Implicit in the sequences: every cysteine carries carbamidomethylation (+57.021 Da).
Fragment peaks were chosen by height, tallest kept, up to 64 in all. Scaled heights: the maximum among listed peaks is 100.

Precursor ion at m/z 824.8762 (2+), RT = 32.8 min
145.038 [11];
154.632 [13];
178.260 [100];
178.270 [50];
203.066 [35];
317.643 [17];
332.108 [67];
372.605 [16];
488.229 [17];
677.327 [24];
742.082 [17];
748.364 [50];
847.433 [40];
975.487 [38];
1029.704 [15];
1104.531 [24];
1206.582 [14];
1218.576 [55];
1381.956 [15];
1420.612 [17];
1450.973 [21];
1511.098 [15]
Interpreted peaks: 677.327 -> y5; 748.364 -> y6 +A; 847.433 -> y7 +V; 975.487 -> y8 +Q; 1104.531 -> y9 +E; 1218.576 -> y10 +N; 203.066 -> b2 +SD; 332.108 -> b3 +E
Possible peptides:
1. SDEVNEQVACQE[+14.0157]VK (0.85)
Elemental formula: C66H109N19O28S
Monoisotopic mass: 1647.7410 Da
Precursor mass error: -1.9 ppm
Explained intensity: 50%
Bonds covered: 8 of 13
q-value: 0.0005
Protein: A-kinase anchoring protein 12 (AKAP12, A0A2I3LMR5)
Location: 1407-1420
Neutral mass: 1647.738 Da

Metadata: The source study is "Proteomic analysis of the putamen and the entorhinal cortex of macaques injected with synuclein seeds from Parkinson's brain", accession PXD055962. Conditions of this sample: organism: Papio (baboon). The proteins had been digested by trypsin. The instrument was Orbitrap Fusion Lumos, and the fragmentation method was HCD.